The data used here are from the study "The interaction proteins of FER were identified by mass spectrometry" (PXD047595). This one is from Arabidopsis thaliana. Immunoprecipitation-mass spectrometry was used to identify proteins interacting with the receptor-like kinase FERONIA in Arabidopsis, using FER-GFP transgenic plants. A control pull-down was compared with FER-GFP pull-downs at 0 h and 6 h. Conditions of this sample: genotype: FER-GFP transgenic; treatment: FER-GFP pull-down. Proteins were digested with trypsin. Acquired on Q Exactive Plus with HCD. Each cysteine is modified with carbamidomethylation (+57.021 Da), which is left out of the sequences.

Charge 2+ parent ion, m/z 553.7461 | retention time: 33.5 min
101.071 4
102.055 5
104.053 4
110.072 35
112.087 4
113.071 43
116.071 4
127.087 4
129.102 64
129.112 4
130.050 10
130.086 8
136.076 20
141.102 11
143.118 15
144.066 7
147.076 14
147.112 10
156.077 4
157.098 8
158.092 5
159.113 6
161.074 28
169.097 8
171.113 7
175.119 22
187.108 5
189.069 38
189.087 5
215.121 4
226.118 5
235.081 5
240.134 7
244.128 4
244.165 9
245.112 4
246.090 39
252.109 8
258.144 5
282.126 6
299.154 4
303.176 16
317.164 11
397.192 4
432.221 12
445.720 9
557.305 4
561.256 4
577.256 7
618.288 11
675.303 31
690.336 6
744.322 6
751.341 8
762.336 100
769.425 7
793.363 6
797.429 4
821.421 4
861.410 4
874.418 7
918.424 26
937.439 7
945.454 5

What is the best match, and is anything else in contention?
1) GMGVSGGEEGAR (99%)

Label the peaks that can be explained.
{"762.336": "y8", "129.102": "internal GV-CO", "246.090": "b3", "189.069": "b2", "675.303": "y7", "161.074": "a2", "918.424": "y10", "175.119": "y1", "303.176": "y3", "432.221": "y4", "618.288": "y6", "157.098": "internal GV", "169.097": "internal VS-H2O", "159.113": "internal VS-CO", "744.322": "y8-H2O", "187.108": "internal VS", "102.055": "E immonium", "158.092": "y1-NH3", "226.118": "internal GVS-H2O", "104.053": "M immonium", "561.256": "y5", "112.087": "R-NH3 immonium", "244.128": "internal GVS", "861.410": "y9", "129.112": "R immonium"}

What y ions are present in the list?
y1, y3, y4, y5, y6, y7, y8, y9 and y10.